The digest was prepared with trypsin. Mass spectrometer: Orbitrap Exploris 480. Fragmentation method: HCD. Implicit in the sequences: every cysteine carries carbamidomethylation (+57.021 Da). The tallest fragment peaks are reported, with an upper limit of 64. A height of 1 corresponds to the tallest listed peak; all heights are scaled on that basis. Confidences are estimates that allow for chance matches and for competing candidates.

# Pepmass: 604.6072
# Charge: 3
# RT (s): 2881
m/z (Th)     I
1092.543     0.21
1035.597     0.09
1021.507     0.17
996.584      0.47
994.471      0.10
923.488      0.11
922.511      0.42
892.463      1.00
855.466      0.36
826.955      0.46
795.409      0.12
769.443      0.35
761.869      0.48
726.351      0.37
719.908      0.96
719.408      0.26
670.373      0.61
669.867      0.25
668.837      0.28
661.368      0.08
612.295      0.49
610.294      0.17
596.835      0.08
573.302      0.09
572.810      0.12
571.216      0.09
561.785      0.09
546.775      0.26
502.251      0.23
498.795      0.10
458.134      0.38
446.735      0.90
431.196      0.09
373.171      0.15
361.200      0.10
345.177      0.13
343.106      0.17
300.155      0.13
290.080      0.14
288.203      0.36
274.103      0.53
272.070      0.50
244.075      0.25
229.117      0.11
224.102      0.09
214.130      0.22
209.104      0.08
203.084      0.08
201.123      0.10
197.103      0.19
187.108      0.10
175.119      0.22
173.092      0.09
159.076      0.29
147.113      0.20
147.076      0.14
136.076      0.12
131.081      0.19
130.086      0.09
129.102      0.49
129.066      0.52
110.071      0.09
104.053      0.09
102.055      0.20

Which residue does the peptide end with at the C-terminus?
Arginine, i.e. R.

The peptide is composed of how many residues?
Residue count: 16.

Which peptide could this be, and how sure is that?
ECADLMAEPGKNTYGR [0.99]

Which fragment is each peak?
a1 (102.055), immonium M (104.053), immonium Y (136.076), y1 (175.119), internal DL-CO (201.123), internal MA (203.084), y2-H2O (214.130), internal DL (229.117), b2-H2O (272.070), b2 (290.080), internal ADL (300.155), b3-H2O (343.106), internal ADLM (431.196), y8^2 (446.735), b4-H2O (458.134), y9-H2O^2 (502.251), y10^2 (546.775), b5-H2O (571.216), y5 (610.294), y11^2 (612.295), y12^2 (668.837), y13^2 (726.351), y14^2 (761.869), y7 (795.409), y8 (892.463), y9 (1021.507), y10 (1092.543)

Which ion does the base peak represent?
The peak at m/z 892.463 is y8: the last 8 residues (PGKNTYGR), charge 1+.

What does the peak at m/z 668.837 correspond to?
m/z 668.837 is labelled y12^2, which refers to the last 12 residues (LMAEPGKNTYGR), charge 2+.